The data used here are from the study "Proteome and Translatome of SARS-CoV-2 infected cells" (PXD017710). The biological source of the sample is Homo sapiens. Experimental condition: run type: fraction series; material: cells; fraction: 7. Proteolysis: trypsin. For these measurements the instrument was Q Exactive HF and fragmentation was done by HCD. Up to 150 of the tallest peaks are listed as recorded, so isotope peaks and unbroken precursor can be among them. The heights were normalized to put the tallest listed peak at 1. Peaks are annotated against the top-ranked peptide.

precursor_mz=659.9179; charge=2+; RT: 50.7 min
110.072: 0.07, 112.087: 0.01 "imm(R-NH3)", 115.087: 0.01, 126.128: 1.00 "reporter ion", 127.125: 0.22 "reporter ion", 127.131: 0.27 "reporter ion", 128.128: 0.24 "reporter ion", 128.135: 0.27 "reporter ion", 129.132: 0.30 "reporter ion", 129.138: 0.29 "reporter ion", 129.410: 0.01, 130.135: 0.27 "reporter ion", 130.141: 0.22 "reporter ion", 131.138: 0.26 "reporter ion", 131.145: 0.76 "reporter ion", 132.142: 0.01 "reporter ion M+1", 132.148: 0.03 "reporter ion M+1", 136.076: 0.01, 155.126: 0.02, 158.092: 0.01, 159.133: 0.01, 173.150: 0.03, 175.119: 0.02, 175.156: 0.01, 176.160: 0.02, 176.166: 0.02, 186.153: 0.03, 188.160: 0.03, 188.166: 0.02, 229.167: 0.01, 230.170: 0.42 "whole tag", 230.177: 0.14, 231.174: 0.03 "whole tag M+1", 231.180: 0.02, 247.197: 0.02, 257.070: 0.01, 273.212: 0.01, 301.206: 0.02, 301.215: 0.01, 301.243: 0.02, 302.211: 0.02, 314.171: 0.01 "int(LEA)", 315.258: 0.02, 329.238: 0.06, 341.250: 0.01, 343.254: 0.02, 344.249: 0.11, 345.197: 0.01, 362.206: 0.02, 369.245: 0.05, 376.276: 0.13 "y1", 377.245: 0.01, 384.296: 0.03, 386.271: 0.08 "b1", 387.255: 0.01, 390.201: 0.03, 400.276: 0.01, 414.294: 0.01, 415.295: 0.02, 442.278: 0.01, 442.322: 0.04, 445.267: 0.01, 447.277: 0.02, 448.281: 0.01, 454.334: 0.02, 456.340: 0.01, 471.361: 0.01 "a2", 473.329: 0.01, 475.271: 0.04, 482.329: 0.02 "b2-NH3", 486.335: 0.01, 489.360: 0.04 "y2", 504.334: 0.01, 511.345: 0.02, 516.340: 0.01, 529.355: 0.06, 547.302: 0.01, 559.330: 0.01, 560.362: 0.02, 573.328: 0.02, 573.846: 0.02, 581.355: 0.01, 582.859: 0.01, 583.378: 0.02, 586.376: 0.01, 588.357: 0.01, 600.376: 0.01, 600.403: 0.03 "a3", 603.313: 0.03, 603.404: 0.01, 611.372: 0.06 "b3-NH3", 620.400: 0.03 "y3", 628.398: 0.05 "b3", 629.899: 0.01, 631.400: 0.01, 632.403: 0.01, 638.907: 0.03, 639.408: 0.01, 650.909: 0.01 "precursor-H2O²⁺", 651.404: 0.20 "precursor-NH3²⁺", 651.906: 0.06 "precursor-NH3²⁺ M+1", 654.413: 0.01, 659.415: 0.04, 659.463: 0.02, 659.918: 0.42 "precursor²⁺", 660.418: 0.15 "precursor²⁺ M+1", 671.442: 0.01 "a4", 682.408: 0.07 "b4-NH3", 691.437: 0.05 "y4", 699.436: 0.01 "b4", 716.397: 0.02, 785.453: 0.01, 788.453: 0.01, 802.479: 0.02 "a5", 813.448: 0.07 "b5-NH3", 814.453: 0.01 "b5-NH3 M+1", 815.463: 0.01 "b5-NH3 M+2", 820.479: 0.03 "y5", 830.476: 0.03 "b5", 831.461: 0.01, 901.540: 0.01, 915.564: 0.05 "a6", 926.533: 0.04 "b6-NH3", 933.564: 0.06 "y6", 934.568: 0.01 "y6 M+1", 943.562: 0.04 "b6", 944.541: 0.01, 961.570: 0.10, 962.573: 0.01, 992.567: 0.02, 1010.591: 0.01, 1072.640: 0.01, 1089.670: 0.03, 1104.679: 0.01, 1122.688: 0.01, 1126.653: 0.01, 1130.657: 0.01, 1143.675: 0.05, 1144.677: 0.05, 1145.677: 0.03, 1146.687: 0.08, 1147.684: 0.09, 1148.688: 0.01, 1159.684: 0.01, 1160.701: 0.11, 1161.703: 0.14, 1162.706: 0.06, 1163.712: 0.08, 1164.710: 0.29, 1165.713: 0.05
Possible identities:
1. [TMT6plex]-RLEAMLK[TMT6plex] - almost certain, 99%
Modifications: a TMT 6/10/11-plex tag on the N-terminus and a TMT 6/10/11-plex tag on K7
Chemical formula: C53[13C]8H109N13[15N]2O14S
Monoisotopic mass: 1317.8208 Da
Matched intensity: 68%
Bond coverage: 6 of 6
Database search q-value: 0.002
Protein: Kinectin (KTN1, Q86UP2)
Protein's organism: Homo sapiens
Precursor neutral mass: 1317.821 Da